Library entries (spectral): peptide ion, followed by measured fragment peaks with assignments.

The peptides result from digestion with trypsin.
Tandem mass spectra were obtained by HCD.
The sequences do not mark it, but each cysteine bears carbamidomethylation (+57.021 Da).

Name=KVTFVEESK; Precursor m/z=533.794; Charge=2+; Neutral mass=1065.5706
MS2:
(84.045,4) [imm(E-H2O)]
(84.082,92) [imm(K-NH3)]
(86.097,12)
(91.058,9)
(93.268,2)
(101.071,2)
(101.108,11) [a1]
(102.056,5) [imm(E)]
(110.072,10)
(112.087,2)
(120.081,6) [imm(F)]
(129.103,100) [y1-H2O]
(130.087,9) [y1-NH3]
(133.043,3)
(136.076,5)
(147.113,9) [y1]
(149.045,4)
(167.056,19)
(175.119,9)
(183.150,16)
(185.129,3)
(197.128,2)
(200.176,4) [a2]
(201.124,3)
(210.161,5) [b2-H2O]
(211.145,5) [b2-NH3]
(216.135,7) [y2-H2O]
(221.085,5)
(221.129,4)
(222.085,2)
(225.043,25)
(228.170,6) [b2]
(229.119,5)
(234.145,19) [y2]
(239.095,47)
(239.119,2)
(240.095,10)
(249.124,7)
(272.135,2)
(289.162,8)
(295.104,3)
(299.062,17)
(330.182,2) [internal VTF-H2O]
(340.158,3)
(345.177,6) [y3-H2O]
(348.193,3) [internal VTF]
(355.069,2)
(358.160,2) [internal VEE]
(363.188,6) [y3]
(369.122,2)
(433.748,2)
(474.220,4) [y4-H2O]
(477.234,3) [internal TFVE]
(492.228,7) [y4]
(516.282,4)
(517.273,5)
(525.282,6) [precursor-NH3++]
(591.299,8) [y5]
(630.360,5)
(729.429,6)
(738.367,6) [y6]
(821.403,3) [y7-H2O]
(839.415,29) [y7]
(938.477,9) [y8]
Probability: 99%

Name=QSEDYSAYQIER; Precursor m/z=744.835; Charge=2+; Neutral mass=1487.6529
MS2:
(104.129,14)
(107.834,14)
(110.072,22)
(120.081,26)
(126.055,20)
(129.102,39)
(130.087,28)
(136.076,93) [imm(Y)]
(138.056,27)
(147.113,28)
(169.097,23)
(171.076,32)
(173.129,16)
(175.119,100) [y1]
(184.074,22)
(198.088,37) [b2-H2O]
(199.071,21) [b2-NH3]
(201.124,16)
(216.097,28) [b2]
(231.115,24)
(244.094,25)
(248.776,15)
(265.118,17)
(310.106,18)
(343.162,21)
(354.672,17)
(443.141,50) [b4-NH3]
(458.295,18)
(545.302,19) [y4]
(631.054,17)
(708.365,41) [y5]
(727.321,17)
(735.824,30) [precursor-H2O++]
(736.323,46) [precursor-NH3++]
(779.403,41) [y6]
(866.446,77) [y7]
(867.431,43)
(905.432,18)
(1029.502,38) [y8]
(1030.520,22)
(1144.526,24) [y9]
(1175.515,24)
(1274.572,21)
Probability: 99%